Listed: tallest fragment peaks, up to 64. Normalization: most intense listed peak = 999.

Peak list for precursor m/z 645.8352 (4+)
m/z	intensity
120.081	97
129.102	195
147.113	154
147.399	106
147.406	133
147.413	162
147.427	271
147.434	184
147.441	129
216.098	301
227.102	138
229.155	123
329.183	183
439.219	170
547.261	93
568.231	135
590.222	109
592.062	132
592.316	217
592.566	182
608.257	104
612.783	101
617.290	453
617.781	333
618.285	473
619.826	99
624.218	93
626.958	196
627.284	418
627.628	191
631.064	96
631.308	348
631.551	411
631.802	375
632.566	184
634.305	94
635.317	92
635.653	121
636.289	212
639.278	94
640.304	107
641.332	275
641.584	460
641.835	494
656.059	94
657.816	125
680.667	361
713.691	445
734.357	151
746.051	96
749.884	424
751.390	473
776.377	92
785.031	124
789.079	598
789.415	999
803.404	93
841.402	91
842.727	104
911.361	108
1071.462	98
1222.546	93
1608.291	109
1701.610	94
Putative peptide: SQLIVHQGIHTGVKPYGC(cam)IQC(cam)GK
Posterior probability: 90%
Runners-up: n/a
Mods: carbamidomethylation on C18 and carbamidomethylation on C21
Elemental formula: C112H182N34O32S2
Precursor error: +0.6 ppm
Backbone bonds with an ion: 6 of 22
Observed mass: 2579.312 Da
Assignments: 789.415 = y21(3+) 13C; 789.079 = y21(3+); 641.835 = precursor-NH3(4+) 13C; 751.390 = y20(3+); 641.584 = precursor-NH3(4+); 713.691 = y19(3+); 680.667 = y18(3+); 216.098 = b2; 641.332 = precursor-H2O(4+); 592.316 = y21(4+) 13C; 129.102 = y1-H2O; 329.183 = b3; 592.566 = y21(4+) 13C2; 147.113 = y1; 734.357 = y13(2+); 592.062 = y21(4+)

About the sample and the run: Sample details: run type: standard. Fragmentation by HCD. Origin: chemical peptide synthesis.